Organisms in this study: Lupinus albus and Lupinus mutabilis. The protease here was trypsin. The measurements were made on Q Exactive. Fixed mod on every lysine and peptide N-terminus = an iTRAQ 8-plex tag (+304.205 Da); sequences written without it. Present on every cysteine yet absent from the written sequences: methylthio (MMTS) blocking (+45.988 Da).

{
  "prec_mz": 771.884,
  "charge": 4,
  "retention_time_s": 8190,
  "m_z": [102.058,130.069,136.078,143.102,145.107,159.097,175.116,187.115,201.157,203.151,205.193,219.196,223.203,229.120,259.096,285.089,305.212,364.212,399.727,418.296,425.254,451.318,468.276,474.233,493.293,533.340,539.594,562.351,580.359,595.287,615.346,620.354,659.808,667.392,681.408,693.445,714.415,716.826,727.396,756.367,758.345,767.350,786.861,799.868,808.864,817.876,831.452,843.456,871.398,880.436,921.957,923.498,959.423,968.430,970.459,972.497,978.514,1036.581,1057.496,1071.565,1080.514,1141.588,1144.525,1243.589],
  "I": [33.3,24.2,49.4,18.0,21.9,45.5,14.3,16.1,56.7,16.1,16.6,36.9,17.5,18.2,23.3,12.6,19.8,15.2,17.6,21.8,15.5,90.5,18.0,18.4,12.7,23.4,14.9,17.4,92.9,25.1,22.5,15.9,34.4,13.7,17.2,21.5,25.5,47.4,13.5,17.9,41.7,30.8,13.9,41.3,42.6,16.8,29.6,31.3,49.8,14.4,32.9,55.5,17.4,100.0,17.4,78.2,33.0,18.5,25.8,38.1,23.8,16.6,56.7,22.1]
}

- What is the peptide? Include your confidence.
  {"STPHACLEENTTWDLIDDIEK": "99%"}

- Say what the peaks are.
  * 305.21 = intact tag
* 399.73 = b5++
* 451.32 = y1
* 493.29 = b2
* 562.35 = a3
* 580.36 = y2
* 595.29 = b8++
* 659.81 = b9++
* 693.45 = y3
* 716.83 = b10++
* 727.40 = b4
* 758.35 = b11-H2O++
* 767.35 = b11++
* 808.86 = b12-H2O++
* 817.88 = b12++
* 923.50 = y5
* 959.42 = b14-H2O++
* 968.43 = b14++
* 1036.58 = y6
Likely interfering peptide: YFVEEVVSSVDESDLHR (3+, m/z 772.05): b2 615.35, b3 714.42, y6 756.37, b4 843.46, y8 970.46, b5 972.50, y9 1057.50, b6 1071.57, y10 1144.53, y11 1243.59